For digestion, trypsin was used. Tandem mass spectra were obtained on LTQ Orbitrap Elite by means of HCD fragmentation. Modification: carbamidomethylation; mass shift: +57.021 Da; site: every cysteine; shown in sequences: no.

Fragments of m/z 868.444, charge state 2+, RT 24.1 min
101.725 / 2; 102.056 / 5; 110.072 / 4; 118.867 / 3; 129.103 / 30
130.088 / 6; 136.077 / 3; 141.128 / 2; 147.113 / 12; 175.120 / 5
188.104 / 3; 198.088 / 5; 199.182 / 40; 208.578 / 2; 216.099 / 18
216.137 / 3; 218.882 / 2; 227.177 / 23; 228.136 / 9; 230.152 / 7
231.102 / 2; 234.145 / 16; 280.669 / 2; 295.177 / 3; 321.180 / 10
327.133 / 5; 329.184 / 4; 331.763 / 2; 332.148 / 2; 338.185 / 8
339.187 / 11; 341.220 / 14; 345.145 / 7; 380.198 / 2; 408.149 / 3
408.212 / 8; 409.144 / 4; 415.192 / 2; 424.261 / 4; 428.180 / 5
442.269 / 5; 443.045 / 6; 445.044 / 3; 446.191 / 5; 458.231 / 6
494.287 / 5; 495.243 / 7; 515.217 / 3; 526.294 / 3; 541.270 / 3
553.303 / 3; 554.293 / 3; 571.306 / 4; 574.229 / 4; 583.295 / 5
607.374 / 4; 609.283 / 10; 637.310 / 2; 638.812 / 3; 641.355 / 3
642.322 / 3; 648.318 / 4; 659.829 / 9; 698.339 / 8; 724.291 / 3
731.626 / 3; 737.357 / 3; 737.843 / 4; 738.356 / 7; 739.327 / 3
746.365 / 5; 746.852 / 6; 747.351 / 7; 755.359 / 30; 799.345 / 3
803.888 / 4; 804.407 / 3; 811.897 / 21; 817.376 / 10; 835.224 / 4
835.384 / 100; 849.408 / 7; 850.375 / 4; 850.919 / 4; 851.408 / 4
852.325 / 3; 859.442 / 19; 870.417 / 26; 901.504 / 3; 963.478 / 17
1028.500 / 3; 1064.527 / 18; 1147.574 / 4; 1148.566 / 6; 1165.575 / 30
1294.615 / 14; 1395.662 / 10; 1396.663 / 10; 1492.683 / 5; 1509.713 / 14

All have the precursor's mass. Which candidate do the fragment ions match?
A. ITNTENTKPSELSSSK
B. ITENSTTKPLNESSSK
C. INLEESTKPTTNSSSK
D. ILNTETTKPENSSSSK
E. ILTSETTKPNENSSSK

Choice D (ILNTETTKPENSSSSK). Looking at matched b and y ions, we get 7 for A, 7 for B, 9 for C, 22 for D and 8 for E.

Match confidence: confident, 99%
Marked peaks: 835.38 y8, 199.18 a2, 755.36 y14^2, 129.10 y1-18, 1165.58 y11, 227.18 b2, 811.90 y15^2, 859.44 parent-18^2, 216.10 internal-NT, 1064.53 y10, 963.48 y9, 234.15 y2, 1509.71 y14, 341.22 b3, 1294.62 y12, 147.11 y1, 609.28 y6, 321.18 y3, 1396.66 y13 iso1, 1395.66 y13, 817.38 y8-18, 228.14 internal-LN, 408.21 y4, 698.34 y13^2, 345.15 internal-NTE, 495.24 y5, 230.15 internal-TK, 747.35 y14-17^2 iso1, 746.85 y14-17^2, 130.09 y1-17, 198.09 internal-NT-18, 428.18 internal-PENS, 446.19 internal-NTET, 442.27 b4, 1492.68 y14-17, 102.06 imm. E, 327.13 internal-NTE-18, 583.30 y11^2, 571.31 b5, 329.18 internal-LNT, 1147.57 y11-18, 424.26 b4-18, 901.50 b8, 188.10 internal-NT-28, 216.14 y2-18, 553.30 b5-18, 638.81 y12-18^2, 332.15 internal-TET